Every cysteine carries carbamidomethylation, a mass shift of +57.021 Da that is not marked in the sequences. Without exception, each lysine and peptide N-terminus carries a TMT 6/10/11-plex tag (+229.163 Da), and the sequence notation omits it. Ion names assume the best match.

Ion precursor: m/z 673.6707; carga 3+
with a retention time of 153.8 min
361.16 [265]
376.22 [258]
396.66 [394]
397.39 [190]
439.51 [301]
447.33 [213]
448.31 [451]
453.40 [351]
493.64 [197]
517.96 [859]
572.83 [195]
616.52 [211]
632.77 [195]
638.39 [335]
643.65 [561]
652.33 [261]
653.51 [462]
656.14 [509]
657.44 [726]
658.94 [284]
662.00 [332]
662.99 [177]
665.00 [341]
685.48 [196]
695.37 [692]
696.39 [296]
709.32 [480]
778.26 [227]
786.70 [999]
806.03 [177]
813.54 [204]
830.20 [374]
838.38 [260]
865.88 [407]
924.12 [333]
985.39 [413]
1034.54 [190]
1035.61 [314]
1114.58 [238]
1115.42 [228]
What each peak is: {"y(2) +WR": 361.16, "y(3) +S": 448.31, "y(5) +NF": 709.32, "y(6) +E": 838.38, "y(7) +F": 985.39, "y(7)^2": 493.64, "y(8) +E": 1114.58, "b(4)": 695.37, "b(7) +PLE": 1034.54, "b(7)^2": 517.96, "b(9)^2 +FE": 656.14, "b(11)^2 +NF": 786.70, "b(12)^2 +S": 830.20, "b(4) M+1": 696.39}
Sequence: FGFNPLEFENFSWR - 0.99
Modified residues: only the fixed ones; Formula: C95[13C]4H132N21[15N]O24; Calculated monoisotopic mass: 2017.9889 Da; Bond coverage: 7 of 13; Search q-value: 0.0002; Protein match: Laminin subunit alpha-5 (LAMA5, O15230); Residues: 891-904; Species: Homo sapiens; Residues the ladder does not order: F1-N4, P5-L6, N10-F11, W13-R14

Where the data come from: The material is from Homo sapiens. Proteolysis: trypsin. Instrument and fragmentation method: Orbitrap Fusion Lumos, CID. Fragments were measured at unit resolution, so match them within 0.5 m/z.